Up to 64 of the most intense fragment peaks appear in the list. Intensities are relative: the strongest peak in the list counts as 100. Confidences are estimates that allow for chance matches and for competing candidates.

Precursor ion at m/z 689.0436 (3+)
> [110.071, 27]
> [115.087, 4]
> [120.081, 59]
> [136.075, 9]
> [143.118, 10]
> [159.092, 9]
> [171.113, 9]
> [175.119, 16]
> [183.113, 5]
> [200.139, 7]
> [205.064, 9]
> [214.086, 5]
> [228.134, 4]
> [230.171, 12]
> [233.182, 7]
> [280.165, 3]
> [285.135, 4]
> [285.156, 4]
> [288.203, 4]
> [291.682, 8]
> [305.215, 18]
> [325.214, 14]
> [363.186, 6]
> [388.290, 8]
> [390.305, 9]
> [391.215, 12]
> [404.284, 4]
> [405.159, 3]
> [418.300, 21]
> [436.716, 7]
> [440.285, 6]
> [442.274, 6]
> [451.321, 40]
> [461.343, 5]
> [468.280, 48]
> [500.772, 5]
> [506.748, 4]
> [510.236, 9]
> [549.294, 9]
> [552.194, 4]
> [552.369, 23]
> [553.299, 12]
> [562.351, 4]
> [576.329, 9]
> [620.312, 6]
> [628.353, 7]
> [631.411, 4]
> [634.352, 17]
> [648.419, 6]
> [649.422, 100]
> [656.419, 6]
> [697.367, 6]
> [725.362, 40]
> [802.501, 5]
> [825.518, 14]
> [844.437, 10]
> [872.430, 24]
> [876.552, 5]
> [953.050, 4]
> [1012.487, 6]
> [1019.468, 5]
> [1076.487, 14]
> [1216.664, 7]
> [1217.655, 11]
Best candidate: (tmtpro)-YPC(cam)FM(ox)GINIPTK(tmtpro)
Est. probability: 99%
Other candidates: nothing close
Modified residues: a TMTpro tag on the N-terminus, carbamidomethylation on C3, oxidation on M5 and a TMTpro tag on K12
Chemical formula: C82[13C]14H151N17[15N]4O24S2
Error: +2.7 ppm
Explained intensity: 60%
Backbone bonds with an ion: 9 of 11
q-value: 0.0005
Protein match: Amidophosphoribosyltransferase (PPAT, Q06203)
Organism: Homo sapiens
Precursor neutral mass: 2064.109 Da
Peaks accounted for: 120.08 (immonium F), 136.08 (immonium Y), 143.12 (internal GI-28), 171.11 (internal GI), 200.14 (internal IN-28), 205.06 (internal M(ox)G), 228.13 (internal IN), 285.16 (internal GIN), 305.22 (whole tag), 325.21 (y3^2+), 405.16 (internal PC(cam)F), 440.29 (a1), 451.32 (y1), 468.28 (b1), 552.19 (internal PC(cam)FM(ox)), 552.37 (y2), 631.41 (y3-18), 649.42 (y3), 697.37 (a3), 725.36 (b3), 844.44 (a4), 872.43 (b4), 876.55 (y5), 1012.49 (b6-64), 1019.47 (b5), 1076.49 (b6)

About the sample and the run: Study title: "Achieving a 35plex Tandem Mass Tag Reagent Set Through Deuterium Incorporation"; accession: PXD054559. This sample is of Homo sapiens origin. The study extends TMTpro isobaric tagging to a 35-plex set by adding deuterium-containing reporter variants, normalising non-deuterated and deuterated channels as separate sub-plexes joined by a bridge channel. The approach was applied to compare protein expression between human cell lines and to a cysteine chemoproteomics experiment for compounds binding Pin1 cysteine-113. Experimental condition: material: cells. Digestion enzyme: trypsin. Fragmented using HCD.